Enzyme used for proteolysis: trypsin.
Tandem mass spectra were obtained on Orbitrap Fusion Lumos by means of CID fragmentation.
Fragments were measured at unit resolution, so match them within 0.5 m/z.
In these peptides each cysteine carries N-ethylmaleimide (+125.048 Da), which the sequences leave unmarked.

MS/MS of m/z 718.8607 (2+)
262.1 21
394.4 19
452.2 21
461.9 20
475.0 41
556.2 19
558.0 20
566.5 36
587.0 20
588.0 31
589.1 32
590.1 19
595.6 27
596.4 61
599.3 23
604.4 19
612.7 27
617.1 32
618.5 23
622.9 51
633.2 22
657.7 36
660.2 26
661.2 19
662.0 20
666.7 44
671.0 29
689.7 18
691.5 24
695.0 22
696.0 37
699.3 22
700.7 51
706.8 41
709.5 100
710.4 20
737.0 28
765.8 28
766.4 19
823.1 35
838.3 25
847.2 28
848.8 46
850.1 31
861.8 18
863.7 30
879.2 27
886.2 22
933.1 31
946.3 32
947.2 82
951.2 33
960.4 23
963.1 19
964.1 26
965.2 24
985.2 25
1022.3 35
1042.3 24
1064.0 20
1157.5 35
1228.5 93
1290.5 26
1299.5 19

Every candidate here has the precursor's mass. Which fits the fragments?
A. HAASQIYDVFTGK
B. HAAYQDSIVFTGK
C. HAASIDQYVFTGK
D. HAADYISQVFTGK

Option D, HAADYISQVFTGK. Ion matches (b and y): 10 for A, 9 for B, 10 for C and 14 for D.

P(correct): 99%
Matched peaks:
- 452.2: y4
- 766.4: y7
- 879.2: y8
- 1042.3: y9
- 1157.5: y10
- 1228.5: y11
- 1299.5: y12
- 558.0: b5
- 886.2: b8
- 1290.5: b12
- 262.1: b3-H2O
- 709.5: prec-H2O^2+